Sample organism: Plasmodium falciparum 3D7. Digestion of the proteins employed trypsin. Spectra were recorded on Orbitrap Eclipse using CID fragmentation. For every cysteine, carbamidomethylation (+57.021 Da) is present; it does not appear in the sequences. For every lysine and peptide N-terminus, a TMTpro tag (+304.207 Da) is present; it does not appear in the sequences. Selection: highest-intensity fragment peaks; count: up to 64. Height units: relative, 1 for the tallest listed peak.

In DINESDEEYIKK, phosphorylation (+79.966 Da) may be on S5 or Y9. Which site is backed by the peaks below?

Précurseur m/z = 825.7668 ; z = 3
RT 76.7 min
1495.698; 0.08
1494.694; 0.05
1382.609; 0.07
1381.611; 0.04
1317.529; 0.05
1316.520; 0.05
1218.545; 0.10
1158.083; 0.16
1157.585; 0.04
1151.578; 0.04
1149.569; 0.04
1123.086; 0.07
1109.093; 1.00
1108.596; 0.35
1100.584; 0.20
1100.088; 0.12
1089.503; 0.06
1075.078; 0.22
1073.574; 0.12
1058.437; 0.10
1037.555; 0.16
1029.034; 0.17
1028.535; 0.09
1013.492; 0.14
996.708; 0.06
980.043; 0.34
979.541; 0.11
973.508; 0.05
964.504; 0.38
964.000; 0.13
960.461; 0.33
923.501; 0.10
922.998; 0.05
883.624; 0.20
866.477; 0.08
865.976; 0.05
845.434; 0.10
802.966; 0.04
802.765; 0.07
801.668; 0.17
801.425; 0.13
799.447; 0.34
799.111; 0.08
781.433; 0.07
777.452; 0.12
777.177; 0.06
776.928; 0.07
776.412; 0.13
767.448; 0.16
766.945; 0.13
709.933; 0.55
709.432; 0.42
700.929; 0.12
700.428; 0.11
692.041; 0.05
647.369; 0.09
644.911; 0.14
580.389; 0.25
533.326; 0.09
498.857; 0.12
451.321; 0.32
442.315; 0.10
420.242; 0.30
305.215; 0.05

Compatible with y4(2+) at 580.389, y5(2+) at 644.911 and y6(2+) at 709.432: S5. Not compatible: Y9. It sits on S5: DINES[+79.9663]DEEYIKK.

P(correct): 0.99
Ions assigned: {"whole tag": 305.22, "b1": 420.24, "y2(2+)": 442.32, "y1": 451.32, "y3(2+)": 498.86, "b2": 533.33, "y4(2+)": 580.39, "y5(2+)": 644.91, "b3": 647.37, "y6-H2O(2+)": 700.43, "y6-H2O(2+) iso1": 700.93, "y6(2+)": 709.43, "y6(2+) iso1": 709.93, "y7(2+)": 766.95, "y7(2+) iso1": 767.45, "b4": 776.41, "b5-H3PO4": 845.43, "y9-H3PO4(2+)": 865.98, "y9-H3PO4(2+) iso1": 866.48, "y2": 883.62, "y10-H3PO4(2+)": 923.00, "b6-H3PO4": 960.46, "b11-H3PO4(2+)": 964.00, "y11-H3PO4(2+)": 979.54, "y3": 996.71, "y11(2+)": 1028.54, "y11(2+) iso1": 1029.03, "b6": 1058.44, "b7-H3PO4": 1089.50, "b8-H3PO4": 1218.55, "b8": 1316.52, "b8 iso1": 1317.53, "b9-H3PO4": 1381.61, "b9-H3PO4 iso1": 1382.61, "b10-H3PO4": 1494.69, "b10-H3PO4 iso1": 1495.70}